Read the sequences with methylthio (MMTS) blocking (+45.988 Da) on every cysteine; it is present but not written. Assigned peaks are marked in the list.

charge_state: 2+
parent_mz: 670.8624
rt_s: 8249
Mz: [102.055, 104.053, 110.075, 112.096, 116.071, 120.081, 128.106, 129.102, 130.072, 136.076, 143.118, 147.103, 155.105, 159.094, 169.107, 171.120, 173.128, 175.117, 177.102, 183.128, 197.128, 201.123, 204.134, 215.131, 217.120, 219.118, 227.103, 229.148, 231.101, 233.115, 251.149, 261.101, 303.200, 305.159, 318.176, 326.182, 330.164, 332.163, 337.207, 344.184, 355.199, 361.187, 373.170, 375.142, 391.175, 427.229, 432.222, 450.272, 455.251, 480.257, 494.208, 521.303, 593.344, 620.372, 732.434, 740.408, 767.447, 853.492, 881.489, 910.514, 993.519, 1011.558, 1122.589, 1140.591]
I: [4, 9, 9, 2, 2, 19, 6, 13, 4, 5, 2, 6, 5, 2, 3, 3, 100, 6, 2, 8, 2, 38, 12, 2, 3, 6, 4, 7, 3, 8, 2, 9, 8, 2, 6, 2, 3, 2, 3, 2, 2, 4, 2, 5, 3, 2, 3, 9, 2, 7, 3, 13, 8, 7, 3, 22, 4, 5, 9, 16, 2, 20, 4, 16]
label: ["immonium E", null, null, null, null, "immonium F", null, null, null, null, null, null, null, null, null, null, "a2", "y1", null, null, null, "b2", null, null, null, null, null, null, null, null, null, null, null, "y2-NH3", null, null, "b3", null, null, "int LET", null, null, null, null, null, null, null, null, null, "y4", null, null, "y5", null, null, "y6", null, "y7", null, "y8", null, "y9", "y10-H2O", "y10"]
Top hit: SLETGIFLSAFR
ID confidence: 99%
Also possible: none
Elemental formula: C62H97N15O18
Calculated monoisotopic mass: 1339.7136 Da
Error: -2.5 ppm
Intensity explained: 54%
Stretches of unproven order: S1-L2, S9-F11

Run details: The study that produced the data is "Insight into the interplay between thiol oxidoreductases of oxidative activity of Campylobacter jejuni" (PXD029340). Origin (species): Campylobacter jejuni subsp. jejuni 81116. The study characterises the oxidative Dsb disulfide-bond system of Campylobacter jejuni, combining structural and biochemical work on two monomeric DsbA proteins. Comparative proteomics of periplasmic extracts compared wild-type cells with a double mutant lacking DsbA1 and C8J_1298, with three biological replicates each, to identify Dsb substrates. Periplasmic extracts (TSE osmotic shock), TCA precipitation, TCEP reduction, MMTS blocking, trypsin digestion, Oasis SPE; nanoAcquity UPLC BEH C18 (160 min ACN gradient) coupled to Q Exactive; pooled samples also measured in three m/z ranges. Recorded for this sample: strain: 81116; genome: CP000814; material: cells; extract: periplasmic proteins (osmotic shock, TCA precipitation); medium: BHI with 5% fetal bovine serum; time: 16-18 h; setting: microaerobic, 37 °C. The peptides result from digestion with trypsin. What were the spectra measured on? Q Exactive.